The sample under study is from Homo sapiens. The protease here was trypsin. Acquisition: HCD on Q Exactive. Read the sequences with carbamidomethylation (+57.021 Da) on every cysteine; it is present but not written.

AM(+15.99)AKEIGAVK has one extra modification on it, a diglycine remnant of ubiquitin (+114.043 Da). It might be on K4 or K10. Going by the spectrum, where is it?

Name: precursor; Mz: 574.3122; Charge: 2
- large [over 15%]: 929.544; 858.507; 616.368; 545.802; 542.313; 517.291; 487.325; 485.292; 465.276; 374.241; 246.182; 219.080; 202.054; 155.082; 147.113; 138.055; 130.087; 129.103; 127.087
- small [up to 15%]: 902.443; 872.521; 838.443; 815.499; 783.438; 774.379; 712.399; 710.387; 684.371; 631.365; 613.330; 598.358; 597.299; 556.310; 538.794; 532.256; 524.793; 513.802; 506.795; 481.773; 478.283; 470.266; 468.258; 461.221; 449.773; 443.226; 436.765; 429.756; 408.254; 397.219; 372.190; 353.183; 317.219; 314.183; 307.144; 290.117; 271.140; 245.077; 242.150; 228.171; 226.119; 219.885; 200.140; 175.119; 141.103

Modification site K4, peptide AM(+15.99)AK(+114.04)EIGAVK. K4, not K10, is consistent with y1 at 147.113, y4 at 374.241 and y6 at 616.368.

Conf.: confident
What each peak is: 147.11 = y1; 929.54 = y8; 219.08 = b2; 374.24 = y4; 155.08 = b2-CH4SO; 616.37 = y6; 130.09 = y1-NH3; 129.10 = y1-H2O; 542.31 = prec-CH4SO++; 487.33 = y5; 246.18 = y2; 858.51 = y7; 465.28 = y8++; 538.79 = y9++; 506.80 = y9-CH4SO++; 290.12 = b3; 317.22 = y3; 226.12 = b3-CH4SO; 556.31 = internal-AK(+114.04)EI; 902.44 = b8; 443.23 = internal-AK(+114.04)E; 598.36 = y6-H2O; 838.44 = b8-CH4SO; 532.26 = b4; 710.39 = b6-CH4SO; 372.19 = internal-K(+114.04)E; 774.38 = b6; 429.76 = y7++; 228.17 = y2-H2O; 242.15 = internal-IGA; 314.18 = internal-AK(+114.04); 468.26 = b4-CH4SO; 461.22 = internal-M(+15.99)AK(+114.04); 597.30 = b5-CH4SO